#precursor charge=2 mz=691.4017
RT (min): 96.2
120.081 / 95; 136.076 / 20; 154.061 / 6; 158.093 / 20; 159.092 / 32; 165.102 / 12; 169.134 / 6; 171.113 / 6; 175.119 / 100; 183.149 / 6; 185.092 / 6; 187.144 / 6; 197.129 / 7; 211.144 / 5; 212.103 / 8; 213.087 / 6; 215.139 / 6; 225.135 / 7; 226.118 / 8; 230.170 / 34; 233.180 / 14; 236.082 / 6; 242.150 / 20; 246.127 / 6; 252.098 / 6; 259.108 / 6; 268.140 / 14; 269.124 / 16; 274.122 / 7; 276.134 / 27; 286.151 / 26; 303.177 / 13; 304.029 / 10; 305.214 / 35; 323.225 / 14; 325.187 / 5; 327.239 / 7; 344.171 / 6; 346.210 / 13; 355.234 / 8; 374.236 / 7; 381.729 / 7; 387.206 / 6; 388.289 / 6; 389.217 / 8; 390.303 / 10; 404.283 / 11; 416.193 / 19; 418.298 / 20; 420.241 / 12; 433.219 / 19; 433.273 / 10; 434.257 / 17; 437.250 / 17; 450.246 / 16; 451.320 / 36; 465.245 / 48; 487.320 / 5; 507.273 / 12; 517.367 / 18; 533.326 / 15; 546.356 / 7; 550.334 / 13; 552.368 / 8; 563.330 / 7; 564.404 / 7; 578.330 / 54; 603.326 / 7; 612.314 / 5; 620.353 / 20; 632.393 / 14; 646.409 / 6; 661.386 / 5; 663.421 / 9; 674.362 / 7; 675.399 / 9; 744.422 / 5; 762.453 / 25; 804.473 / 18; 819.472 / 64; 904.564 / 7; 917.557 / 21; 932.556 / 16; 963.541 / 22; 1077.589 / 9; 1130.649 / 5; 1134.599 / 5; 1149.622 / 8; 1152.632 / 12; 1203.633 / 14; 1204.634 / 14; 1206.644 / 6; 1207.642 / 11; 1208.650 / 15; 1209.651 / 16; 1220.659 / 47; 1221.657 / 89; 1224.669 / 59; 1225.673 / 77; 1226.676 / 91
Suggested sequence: [+304.2071]-C[+57.0215]LLAGLFQR (0.99)
Chemical formula: C56[13C]7H105N15[15N]2O15S
Calculated mass: 1380.7872 Da
Error: +1.2 ppm
Source protein: Lysophosphatidic acid phosphatase type 6 (Acp6, F6Q1U6)
Location: 163-171
Organism: Rattus norvegicus
Observed mass: 1380.789 Da
Order not fixed by the main ion series: L3-A4
Fragment ions: 120.081 [immonium F]; 158.093 [y1-NH3+]; 175.119 [y1+]; 242.150 [int LAG]; 286.151 [y2-NH3+]; 303.177 [y2+]; 305.214 [cleaved tag]; 355.234 [int LLAG]; 389.217 [int LFQ]; 433.219 [y3-NH3+]; 437.250 [a1+]; 450.246 [y3+]; 465.245 [b1+]; 550.334 [a2+]; 563.330 [y4+]; 578.330 [b2+]; 603.326 [y5-NH3+]; 620.353 [y5+]; 663.421 [a3+]; 674.362 [y6-NH3+]; 762.453 [b4+]; 804.473 [y7+]; 819.472 [b5+]; 904.564 [a6+]; 917.557 [y8+]; 932.556 [b6+]

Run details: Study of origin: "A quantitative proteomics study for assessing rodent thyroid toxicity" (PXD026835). The sample originates from Rattus norvegicus. Sample conditions: strain: Wistar (RjHan:WI), male; material: liver; fraction: 1. Digestion: trypsin. Note that the data were acquired on Q Exactive HF with HCD fragmentation.